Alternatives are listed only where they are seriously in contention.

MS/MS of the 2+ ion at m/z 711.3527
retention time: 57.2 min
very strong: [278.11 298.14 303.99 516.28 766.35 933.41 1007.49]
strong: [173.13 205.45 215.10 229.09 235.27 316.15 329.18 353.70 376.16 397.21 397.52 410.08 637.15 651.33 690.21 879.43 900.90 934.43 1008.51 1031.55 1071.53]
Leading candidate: DVTVQIDSQNFR
Match confidence: 0.99
Lower-ranked matches: n/a
Mods: none; Monoisotopic mass: 1420.6947 Da; Error: -2.7 ppm; Matched intensity: 37%; Bond coverage: 5 of 11; Organism: Danio rerio
Fragment annotation: y6 (766.35), y7 (879.43), y8 (1007.49), b2 (215.10), b3 (316.15), b3-18 (298.14), b4-18 (397.21), TVQ internal (329.18)

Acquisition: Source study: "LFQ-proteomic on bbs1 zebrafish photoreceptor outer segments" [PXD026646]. organism=Danio rerio. The sample: material: photoreceptor outer segments (retina); genotype: bbs1 knockout; time: adult, 5 months; extract: sucrose gradient enriched outer segments. The digestion used trypsin. Fragmentation by HCD; spectra measured on Q Exactive HF.